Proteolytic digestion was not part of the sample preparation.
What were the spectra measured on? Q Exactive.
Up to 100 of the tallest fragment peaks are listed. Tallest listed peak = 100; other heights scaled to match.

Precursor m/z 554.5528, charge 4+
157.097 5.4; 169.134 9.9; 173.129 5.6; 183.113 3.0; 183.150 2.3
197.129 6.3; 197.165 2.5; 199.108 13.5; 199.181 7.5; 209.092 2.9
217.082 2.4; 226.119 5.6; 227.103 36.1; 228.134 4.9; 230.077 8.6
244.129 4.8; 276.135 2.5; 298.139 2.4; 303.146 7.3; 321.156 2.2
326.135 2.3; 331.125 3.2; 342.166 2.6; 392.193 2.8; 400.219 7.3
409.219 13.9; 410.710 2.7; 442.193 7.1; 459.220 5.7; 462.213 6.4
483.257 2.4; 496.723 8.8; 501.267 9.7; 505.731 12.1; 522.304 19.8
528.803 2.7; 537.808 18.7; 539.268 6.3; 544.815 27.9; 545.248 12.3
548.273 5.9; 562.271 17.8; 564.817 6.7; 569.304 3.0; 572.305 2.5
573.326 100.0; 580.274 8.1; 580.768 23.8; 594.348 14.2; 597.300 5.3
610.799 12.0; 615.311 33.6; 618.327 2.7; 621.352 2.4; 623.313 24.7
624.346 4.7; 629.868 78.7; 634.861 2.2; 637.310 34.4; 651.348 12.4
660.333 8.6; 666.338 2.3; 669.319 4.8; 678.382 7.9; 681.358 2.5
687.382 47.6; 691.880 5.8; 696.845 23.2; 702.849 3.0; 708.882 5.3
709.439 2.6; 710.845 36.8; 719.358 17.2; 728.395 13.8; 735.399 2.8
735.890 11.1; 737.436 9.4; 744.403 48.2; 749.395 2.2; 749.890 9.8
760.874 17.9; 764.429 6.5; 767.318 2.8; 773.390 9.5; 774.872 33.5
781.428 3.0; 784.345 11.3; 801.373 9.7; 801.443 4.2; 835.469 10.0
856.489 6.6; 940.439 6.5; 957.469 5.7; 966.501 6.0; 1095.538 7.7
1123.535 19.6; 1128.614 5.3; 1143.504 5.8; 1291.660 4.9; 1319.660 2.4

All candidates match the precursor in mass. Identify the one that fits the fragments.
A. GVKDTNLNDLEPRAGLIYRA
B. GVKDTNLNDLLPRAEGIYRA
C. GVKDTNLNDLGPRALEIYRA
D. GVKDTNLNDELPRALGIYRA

Option C: GVKDTNLNDLGPRALEIYRA.

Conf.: 99%
Assignments: 409.219 [y3]; 522.304 [y4]; 651.348 [y5]; 764.429 [y6]; 835.469 [y7]; 544.815 [y9++]; 573.326 [y10++]; 629.868 [y11++]; 687.382 [y12++]; 744.403 [y13++]; 157.097 [b2]; 400.219 [b4]; 501.267 [b5]; 615.311 [b6]; 728.395 [b7]; 957.469 [b9]; 392.193 [y3-NH3]; 1128.614 [y10-NH3]; 564.817 [y10-NH3++]; 621.352 [y11-NH3++]; 678.382 [y12-H2O++]; 735.399 [y13-H2O++]; 735.890 [y13-NH3++]; 483.257 [b5-H2O]; 597.300 [b6-H2O]; 940.439 [b9-NH3]; 217.082 [DT internal]; 228.134 [NL internal]; 230.077 [ND internal]; 244.129 [KD internal]; 331.125 [DTN internal]; 459.220 [KDTN internal]